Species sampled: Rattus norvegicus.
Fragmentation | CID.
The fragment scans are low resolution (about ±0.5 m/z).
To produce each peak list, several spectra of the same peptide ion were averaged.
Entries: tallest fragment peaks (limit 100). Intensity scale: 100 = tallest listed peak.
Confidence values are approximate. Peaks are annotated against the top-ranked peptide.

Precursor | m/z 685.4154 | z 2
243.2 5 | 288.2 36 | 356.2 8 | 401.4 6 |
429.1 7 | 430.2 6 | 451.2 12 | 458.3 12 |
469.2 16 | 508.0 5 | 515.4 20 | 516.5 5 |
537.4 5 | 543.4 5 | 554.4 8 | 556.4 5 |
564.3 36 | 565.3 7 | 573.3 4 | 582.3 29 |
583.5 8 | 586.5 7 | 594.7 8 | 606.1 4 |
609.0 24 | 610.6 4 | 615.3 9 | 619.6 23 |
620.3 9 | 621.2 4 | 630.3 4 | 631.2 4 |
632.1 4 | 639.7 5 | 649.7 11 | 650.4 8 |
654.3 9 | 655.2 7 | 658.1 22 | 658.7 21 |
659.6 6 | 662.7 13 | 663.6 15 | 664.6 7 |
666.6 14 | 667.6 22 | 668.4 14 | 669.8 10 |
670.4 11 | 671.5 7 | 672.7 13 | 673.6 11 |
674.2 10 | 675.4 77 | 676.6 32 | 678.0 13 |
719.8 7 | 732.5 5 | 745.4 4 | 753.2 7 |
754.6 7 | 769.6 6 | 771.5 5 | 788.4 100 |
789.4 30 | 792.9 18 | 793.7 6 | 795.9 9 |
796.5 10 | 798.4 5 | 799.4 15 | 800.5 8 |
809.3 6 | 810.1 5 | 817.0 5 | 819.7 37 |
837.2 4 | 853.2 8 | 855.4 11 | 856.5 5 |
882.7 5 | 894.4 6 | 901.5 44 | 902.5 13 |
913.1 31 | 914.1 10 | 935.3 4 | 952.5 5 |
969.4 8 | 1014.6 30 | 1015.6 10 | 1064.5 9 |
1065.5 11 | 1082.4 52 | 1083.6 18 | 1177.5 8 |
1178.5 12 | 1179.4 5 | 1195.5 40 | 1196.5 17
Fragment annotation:
788.4  y6
675.4  y5
1082.4  b9
901.5  y7
1195.5  b10
288.2  y2
564.3  y9++ or b5-H2O
1014.6  y8
789.4  y6 iso1
582.3  b5
515.4  y4
1083.6  b9 iso1
1196.5  b10 iso1
469.2  b4
902.5  y7 iso1
451.2  b4-H2O or y7++
855.4  b7
1065.5  b9-NH3
1015.6  y8 iso1
1064.5  b9-H2O
356.2  b3
969.4  b8
554.4  a5
401.4  y3
243.2  b2
856.5  b7 iso1
952.5  b8-NH3
516.5  y4 iso1
Best candidate: ELILILC[Carbamidomethyl]NLIR, 0.99
Modified residues: carbamidomethylation on C7 | Molecular formula: C62H112N16O16S | Calculated mass: 1368.8163 Da | Backbone bonds with an ion: 9 of 10 | Source protein: Enoyl-[acyl-carrier-protein] reductase, mitochondrial (Mecr, Q9Z311) | Location: 326-336 | Organism: Rattus norvegicus